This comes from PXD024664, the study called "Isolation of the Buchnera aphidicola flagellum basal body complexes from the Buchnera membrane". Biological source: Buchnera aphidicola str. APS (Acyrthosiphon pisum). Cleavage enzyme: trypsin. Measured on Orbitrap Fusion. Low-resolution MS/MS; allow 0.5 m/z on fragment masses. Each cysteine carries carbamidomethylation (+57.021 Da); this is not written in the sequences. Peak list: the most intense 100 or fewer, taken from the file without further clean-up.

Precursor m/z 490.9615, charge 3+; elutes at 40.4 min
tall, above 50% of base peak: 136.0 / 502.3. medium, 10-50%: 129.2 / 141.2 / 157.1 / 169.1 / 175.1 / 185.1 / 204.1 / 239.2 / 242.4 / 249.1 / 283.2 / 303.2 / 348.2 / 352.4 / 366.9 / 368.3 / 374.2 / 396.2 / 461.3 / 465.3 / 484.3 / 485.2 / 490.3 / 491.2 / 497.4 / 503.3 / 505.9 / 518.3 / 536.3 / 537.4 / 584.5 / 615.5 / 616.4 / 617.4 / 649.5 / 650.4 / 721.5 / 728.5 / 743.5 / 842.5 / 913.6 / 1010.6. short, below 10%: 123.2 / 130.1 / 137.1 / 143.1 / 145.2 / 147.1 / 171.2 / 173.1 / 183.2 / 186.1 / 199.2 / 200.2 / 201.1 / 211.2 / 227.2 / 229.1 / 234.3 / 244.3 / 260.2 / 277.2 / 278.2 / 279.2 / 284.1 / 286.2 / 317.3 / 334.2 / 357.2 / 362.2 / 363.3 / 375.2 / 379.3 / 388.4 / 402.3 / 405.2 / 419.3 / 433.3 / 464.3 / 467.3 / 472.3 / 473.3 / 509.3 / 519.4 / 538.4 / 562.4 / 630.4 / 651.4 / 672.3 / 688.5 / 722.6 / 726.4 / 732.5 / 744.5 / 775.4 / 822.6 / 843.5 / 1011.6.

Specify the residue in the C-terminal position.
The residue is lysine (K).

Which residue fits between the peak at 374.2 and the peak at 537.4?
With a residue mass of 163.1, tyrosine (Y) matches the gap of 163.2.

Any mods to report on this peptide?
No, nothing to report.

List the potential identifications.
HTLIALTAIYGIGK
Estimated confidence: almost certain, 99%

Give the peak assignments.
147.1 y1 | 204.1 y2 | 317.3 y3 | 374.2 y4 | 537.4 y5 | 650.4 y6 | 721.5 y7 | 822.6 y8 | 239.2 b2 | 465.3 b4 | 536.3 b5 | 649.5 b6 | 357.2 y4-NH3 | 334.2 b3-H2O | 518.3 b5-H2O | 366.9 b7-H2O++ | 211.2 a2 | 352.4 b3 or y7-H2O++ | 485.2 p-H2O+++ | 136.0 imm Y | 375.2 y4 M+1 | 519.4 b5-H2O M+1 | 538.4 y5 M+1 | 722.6 y7 M+1

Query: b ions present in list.
b2, b4, b5 and b6.